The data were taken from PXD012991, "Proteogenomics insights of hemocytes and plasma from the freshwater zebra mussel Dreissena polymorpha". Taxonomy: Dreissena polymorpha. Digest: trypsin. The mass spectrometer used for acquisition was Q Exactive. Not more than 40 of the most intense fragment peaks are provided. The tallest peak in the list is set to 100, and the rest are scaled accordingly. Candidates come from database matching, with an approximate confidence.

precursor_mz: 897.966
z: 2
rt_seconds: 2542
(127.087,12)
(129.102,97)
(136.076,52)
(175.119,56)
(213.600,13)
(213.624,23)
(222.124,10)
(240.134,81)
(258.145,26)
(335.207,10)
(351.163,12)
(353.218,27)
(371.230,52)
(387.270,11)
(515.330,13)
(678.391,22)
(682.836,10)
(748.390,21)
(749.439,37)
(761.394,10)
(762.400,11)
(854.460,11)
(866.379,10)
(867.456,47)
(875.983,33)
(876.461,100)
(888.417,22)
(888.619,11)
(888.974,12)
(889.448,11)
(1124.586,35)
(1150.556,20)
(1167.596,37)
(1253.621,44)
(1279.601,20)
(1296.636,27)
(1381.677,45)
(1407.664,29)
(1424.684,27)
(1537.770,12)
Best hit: EKIQESC(+57.02)K(+43.01)AYQLVR
Assignment confidence: good
Mods: carbamidomethylation on C7 and carbamylation on K8
Formula: C76H127N23O25S
Monoisotopic mass: 1793.9094 Da
Explained intensity: 48%
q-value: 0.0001
Neutral mass: 1793.917 Da
Residues the ladder does not order: E1-K2, S6-K8, L12-V13
Peaks accounted for: 175.119 y1, 387.270 y3, 515.330 y4, 678.391 y5, 749.439 y6, 1167.596 y9, 1296.636 y10, 1424.684 y11, 1537.770 y12, 258.145 b2, 371.230 b3, 1150.556 y9-NH3, 1279.601 y10-NH3, 1407.664 y11-NH3, 240.134 b2-H2O, 353.218 b3-H2O, 889.448 precursor-NH3++, 136.076 imm(Y)